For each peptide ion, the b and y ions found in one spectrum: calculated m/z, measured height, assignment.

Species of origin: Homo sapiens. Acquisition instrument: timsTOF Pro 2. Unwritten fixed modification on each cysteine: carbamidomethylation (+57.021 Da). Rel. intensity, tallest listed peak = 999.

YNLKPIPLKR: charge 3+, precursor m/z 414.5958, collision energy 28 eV
260.150 229 b4++
278.114 290 b2
303.214 268 y2
362.247 402 y6++
391.198 363 b3
416.298 605 y3
426.295 345 y7++
513.351 816 y4
519.293 203 b4
534.334 246 b9++
539.858 353 y9++
616.345 447 b5
626.435 158 y5
723.488 999 y6
729.429 469 b6
851.583 169 y7

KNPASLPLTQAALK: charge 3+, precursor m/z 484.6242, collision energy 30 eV
260.197 180 y2
331.234 131 y3
340.198 150 b3
402.271 184 y4
421.261 999 y8++
498.267 228 b5
530.330 165 y5
561.319 131 b11++
611.351 217 b6
631.377 821 y6
744.461 365 y7
841.514 109 y8

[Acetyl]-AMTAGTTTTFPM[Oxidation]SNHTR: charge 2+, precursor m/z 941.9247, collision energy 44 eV
614.300 811 y5
676.297 999 b7
858.389 470 y7
1005.457 644 y8
1537.706 883 y14

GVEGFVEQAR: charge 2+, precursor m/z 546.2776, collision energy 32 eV
343.161 497 b4
374.215 554 y3
490.230 573 b5
503.257 521 y4
602.326 999 y5
718.341 47 b7
749.394 980 y6
806.416 521 y7
917.436 601 b9
935.458 317 y8

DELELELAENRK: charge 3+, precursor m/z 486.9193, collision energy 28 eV
245.077 642 b2
486.777 485 y8++
487.203 585 b4
729.330 576 b6
730.421 999 y6
842.414 776 b7
859.463 552 y7
1101.590 566 y9

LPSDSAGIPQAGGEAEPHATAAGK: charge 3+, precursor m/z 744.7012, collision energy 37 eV
500.235 585 b5
518.293 730 y6
628.294 999 b7
741.378 777 b8
746.363 823 y16++
752.405 688 y8
952.485 606 y10
1043.495 166 b23++
1195.570 280 y13

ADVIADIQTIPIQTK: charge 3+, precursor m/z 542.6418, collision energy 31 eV
286.140 675 b3
376.219 626 y3
399.224 416 b4
470.261 600 b5
489.303 469 y4
585.288 732 b6
586.356 999 y5
698.372 381 b7
699.440 565 y6
800.488 372 y7
927.478 482 b9

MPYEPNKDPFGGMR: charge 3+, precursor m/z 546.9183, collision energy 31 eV
332.665 724 y6++
392.164 226 b3
420.202 657 y4
454.226 999 y8++
488.216 808 b8++
521.206 265 b4
559.774 339 y10++
567.271 671 y5
618.259 388 b5
664.324 639 y6
667.298 325 b12++
705.827 988 y12++
754.354 650 y13++
779.350 109 y7
860.397 431 b7
907.445 201 y8
975.424 300 b8
1021.488 477 y9
1118.541 222 y10

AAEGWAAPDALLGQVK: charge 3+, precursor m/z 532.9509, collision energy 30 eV
272.124 574 b3
374.240 395 y3
431.261 768 y4
470.777 611 y9++
515.225 999 b5
544.345 794 y5
586.262 552 b6
657.299 377 b7
657.429 455 y6
728.466 418 y7
754.352 824 b8
843.493 626 y8
869.379 410 b9
940.416 436 b10
940.546 459 y9
1053.500 388 b11

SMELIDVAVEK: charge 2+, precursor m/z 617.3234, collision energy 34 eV
219.080 640 b2
348.122 740 b3
375.224 675 y3
446.261 386 y4
461.206 891 b4
545.329 505 y5
660.356 999 y6
689.317 289 b6
773.440 949 y7
788.386 324 b7
886.524 455 y8
1015.567 478 y9
1146.608 401 y10

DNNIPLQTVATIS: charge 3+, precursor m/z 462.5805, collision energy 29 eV
230.077 648 b2
457.204 624 b4
554.257 297 b5
795.400 380 b7
832.477 604 y8
929.530 999 y9

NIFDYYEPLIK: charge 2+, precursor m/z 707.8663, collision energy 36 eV
375.203 671 b3
470.334 999 y4
599.376 742 y5
762.440 792 y6
925.503 842 y7
945.399 792 b7
1040.530 892 y8
1187.598 592 y9